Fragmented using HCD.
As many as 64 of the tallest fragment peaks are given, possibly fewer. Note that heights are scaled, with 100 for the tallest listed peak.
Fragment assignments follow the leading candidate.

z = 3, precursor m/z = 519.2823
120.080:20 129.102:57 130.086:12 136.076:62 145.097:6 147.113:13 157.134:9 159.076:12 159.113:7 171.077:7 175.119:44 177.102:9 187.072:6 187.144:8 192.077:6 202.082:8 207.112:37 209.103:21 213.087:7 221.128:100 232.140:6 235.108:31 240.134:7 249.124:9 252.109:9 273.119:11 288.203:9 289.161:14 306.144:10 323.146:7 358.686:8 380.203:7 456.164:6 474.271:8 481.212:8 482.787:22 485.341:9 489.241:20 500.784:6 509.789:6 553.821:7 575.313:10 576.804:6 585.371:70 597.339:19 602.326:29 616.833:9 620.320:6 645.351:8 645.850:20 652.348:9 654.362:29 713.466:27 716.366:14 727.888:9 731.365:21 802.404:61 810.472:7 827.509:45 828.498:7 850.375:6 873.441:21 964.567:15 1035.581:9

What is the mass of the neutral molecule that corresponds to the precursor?
Neutral mass = 3 × (m/z − 1.00728) = 1554.825 Da.

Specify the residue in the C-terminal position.
The residue is arginine (R).

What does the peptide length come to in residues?
14 amino acid residues.

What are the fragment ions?
y1 (175.119), y2 (288.203), y5 (585.371), y6 (713.466), y7 (827.509), y8 (964.567), y8++ (482.787), y10++ (553.821), y11++ (597.339), y12++ (654.362), b2 (249.124), y8-NH3++ (474.271), y9-NH3++ (509.789), y12-H2O++ (645.351), y12-NH3++ (645.850), a2 (221.128), int. SA (159.076), int. NS (202.082), int. AH (209.103), int. HN (252.109), int. NSA (273.119), int. AHN (323.146), int. HNK (380.203), Imm-F (120.080)

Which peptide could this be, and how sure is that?
1. TFNSAAHNKPSLIR | 99%

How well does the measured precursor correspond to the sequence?
Calculated m/z: 519.2828; error: -1.0 ppm.